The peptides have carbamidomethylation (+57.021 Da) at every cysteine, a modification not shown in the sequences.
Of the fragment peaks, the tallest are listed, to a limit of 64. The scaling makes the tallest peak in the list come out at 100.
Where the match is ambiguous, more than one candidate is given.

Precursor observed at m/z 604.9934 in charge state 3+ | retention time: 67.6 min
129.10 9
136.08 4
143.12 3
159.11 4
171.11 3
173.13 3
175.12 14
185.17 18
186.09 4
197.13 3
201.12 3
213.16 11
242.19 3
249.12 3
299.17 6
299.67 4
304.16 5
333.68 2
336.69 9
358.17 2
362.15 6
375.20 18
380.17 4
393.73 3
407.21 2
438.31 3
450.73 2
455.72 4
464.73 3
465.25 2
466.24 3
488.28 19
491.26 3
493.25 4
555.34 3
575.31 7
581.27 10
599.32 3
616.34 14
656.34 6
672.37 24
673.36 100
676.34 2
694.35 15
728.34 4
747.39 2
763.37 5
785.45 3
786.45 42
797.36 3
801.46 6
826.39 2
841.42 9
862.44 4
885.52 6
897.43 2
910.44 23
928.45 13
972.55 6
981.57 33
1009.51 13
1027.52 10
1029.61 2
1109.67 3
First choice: LSHQDLFSVLGQLAER
Reliability: 0.99
PTMs: none
Calculated mass: 1811.9530 Da
Error: +3.0 ppm
Bonds covered: 13 of 15
Neutral mass: 1811.958 Da
Order not shown by the fragments: L1-S2, H3-Q4
Explained peaks: y6 673.36 | y7 786.45 | b8-18 910.44 | y4 488.28 | int VL-28 185.17 | y3 375.20 | b6 694.35 | y1 175.12 | y5 616.34 | b8 928.45 | b9-18 1009.51 | int VL 213.16 | b9 1027.52 | b5 581.27 | b7 841.42 | y6-17 656.34 | y9 972.55 | y8 885.52 | int LGQ 299.17 | y2 304.16 | int GQ 186.09 | y5-18^2 299.67 | b8-18^2 455.72 | int LG 171.11 | b8^2 464.73 | b11^2 599.32 | a2 173.13 | int LG-28 143.12 | y7^2 393.73 | b2 201.12 | b4 466.24 | b6-18 676.34 | y3-17 358.17

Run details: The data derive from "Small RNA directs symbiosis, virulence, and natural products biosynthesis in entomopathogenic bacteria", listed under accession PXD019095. This one is from Photorhabdus laumondii. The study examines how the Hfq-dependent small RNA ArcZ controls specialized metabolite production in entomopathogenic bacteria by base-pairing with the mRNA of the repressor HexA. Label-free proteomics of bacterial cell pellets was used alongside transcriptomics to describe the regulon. For digestion, trypsin was used. Spectrometer: Q Exactive.